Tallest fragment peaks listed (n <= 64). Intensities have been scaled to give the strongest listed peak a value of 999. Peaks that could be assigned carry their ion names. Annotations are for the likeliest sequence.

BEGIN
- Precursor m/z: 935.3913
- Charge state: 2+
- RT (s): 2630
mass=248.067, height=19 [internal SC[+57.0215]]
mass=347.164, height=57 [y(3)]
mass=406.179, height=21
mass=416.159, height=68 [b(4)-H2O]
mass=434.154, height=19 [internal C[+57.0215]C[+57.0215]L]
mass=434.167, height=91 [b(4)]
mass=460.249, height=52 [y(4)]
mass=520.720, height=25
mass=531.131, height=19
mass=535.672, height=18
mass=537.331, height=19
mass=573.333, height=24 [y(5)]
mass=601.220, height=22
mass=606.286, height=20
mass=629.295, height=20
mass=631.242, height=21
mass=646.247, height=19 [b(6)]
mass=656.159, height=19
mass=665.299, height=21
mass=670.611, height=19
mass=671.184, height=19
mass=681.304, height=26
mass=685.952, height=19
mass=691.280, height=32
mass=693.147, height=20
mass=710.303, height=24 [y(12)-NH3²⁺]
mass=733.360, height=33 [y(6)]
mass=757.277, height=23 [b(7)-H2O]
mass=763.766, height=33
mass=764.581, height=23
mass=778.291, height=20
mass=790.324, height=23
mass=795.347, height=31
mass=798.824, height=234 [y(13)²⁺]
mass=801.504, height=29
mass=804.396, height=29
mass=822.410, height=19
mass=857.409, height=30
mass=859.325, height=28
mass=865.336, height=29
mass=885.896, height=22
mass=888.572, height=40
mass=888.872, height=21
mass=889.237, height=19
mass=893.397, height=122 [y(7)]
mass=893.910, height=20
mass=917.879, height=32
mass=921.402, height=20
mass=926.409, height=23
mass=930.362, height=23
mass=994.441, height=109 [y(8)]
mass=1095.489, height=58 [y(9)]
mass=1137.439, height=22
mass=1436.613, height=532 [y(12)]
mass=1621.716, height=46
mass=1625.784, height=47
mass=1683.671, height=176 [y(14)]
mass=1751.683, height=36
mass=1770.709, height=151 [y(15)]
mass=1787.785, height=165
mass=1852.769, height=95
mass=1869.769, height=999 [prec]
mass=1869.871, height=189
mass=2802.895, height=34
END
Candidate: VSSC[+57.0215]PDETTC[+57.0215]C[+57.0215]LLGDR [high, 99%]
Monoisotopic mass: 1868.7703 Da
Intensity explained: 65%
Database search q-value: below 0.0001
Measured neutral mass: 1868.768 Da

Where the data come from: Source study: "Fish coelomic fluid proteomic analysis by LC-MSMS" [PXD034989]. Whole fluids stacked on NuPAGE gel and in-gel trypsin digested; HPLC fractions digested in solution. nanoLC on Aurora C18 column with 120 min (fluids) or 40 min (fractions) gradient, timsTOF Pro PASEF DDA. The proteins had been digested by trypsin. For these measurements the instrument was timsTOF Pro.